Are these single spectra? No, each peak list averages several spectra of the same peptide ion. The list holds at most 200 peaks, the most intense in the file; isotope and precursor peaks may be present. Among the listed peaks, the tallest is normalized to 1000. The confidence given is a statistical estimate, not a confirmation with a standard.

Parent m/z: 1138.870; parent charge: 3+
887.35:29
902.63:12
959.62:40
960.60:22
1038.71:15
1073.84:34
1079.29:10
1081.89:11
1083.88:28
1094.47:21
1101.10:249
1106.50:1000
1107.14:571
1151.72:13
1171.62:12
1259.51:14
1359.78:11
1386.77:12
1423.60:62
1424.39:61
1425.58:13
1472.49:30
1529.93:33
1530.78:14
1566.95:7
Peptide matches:
  NKDNPNILEITEEQIYNSELGIS(+79.97)DDNKTK (0.50)
  NKDNPNILEITEEQIYNSELGISDDNKT(+79.97)K (0.30)
  NKDNPNILEITEEQIYNS(+79.97)ELGISDDNKTK (0.05)
The fragments leave the site open.
Marked peaks, assuming the first:
ion	m/z
y7	887.35
y8-H3PO4	902.63
y9-H3PO4	959.62
y9-H3PO4 M+1	960.60
y19-H3PO4++	1083.88
y28+++	1101.10
precursor-H3PO4+++	1106.50
y25++	1472.49

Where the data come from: The sample was prepared from Plasmodium falciparum. Which fragmentation method? CID. Low-resolution MS/MS; allow 0.5 m/z on fragment masses.